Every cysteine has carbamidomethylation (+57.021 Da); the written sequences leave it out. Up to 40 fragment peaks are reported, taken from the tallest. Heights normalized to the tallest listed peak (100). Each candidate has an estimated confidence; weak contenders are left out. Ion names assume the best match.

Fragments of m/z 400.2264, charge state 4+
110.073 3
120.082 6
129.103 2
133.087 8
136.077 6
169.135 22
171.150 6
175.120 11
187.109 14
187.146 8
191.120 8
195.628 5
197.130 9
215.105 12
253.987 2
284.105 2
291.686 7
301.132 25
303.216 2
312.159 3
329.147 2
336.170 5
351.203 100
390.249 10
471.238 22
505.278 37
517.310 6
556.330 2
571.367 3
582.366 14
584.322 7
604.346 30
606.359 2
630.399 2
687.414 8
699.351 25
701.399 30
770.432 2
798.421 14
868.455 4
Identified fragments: y(1) +R 175.120 | y(2) +K 303.216 | y(3) +S 390.249 | y(3)++ 195.628 | y(4) +D 505.278 | y(5) +V 604.346 | y(6) +P 701.399 | y(6)++ 351.203 | b(2) +YH 301.132 | b(4) +VA 471.238 | b(5) +I 584.322 | b(6) +D 699.351 | b(7) +V 798.421 | a(5) 556.330 | internal-VP-CO 169.135 | internal-DV-CO 187.109 | internal-VP 197.130 | internal-DV 215.105 | internal-PVD 312.159 | H immonium 110.073 | Y immonium 136.077
Putative peptide: YHVAIDVVPVDSKR
Assignment confidence: almost certain, 99%
Molecular formula: C72H116N20O21
From protein: T-box transcription factor TBX22 (TBX22, Q9Y458)
Protein positions: 138-151

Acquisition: Origin (species): Homo sapiens. Fragmentation was carried out by HCD.